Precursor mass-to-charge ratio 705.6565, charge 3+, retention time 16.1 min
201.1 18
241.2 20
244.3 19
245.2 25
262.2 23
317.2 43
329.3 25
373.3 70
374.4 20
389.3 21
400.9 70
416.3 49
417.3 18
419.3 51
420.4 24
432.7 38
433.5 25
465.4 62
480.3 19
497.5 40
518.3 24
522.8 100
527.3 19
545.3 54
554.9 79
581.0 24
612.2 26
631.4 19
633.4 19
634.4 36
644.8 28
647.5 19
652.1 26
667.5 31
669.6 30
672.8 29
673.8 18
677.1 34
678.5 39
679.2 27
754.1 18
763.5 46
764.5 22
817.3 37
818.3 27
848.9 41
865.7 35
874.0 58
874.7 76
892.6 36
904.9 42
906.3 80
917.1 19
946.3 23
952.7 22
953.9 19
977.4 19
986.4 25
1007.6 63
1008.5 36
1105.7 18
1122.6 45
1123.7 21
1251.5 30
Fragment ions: y2-H2O = 244.3; y2-NH3 = 245.2; y2 = 262.2; b1 = 419.3; y7^2 = 432.7; y4 = 480.3; y8^2 = 497.5; y9^2 = 554.9; y10^2 = 612.2; b3 = 634.4; y11^2 = 677.1; b10^2 = 754.1; b4 = 763.5; b4 M+1 = 764.5; y14^2 = 848.9; b5 = 892.6; b6 = 1007.6; b6 M+1 = 1008.5; b7 = 1122.6; b7 M+1 = 1123.7; b8 = 1251.5
Sequences that fit:
#1 [+304.2054]-NTNEEDDEVREAM[+15.9949]SR (0.99)
PTMs: an iTRAQ 8-plex tag on the N-terminus and oxidation on M13
Calculated mass: 2113.9489 Da
Mass error: -0.6 ppm
Share of listed intensity explained: 34%
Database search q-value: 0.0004

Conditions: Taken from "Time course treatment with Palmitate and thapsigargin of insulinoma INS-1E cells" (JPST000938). Sample origin: Rattus rattus. Sample conditions: material: INS-1E insulinoma cells; strain: INS-1E. Protease for the digest: trypsin. The spectra come from LTQ Orbitrap Velos, and fragmentation was by CID. Fragment tolerance: 0.5 m/z.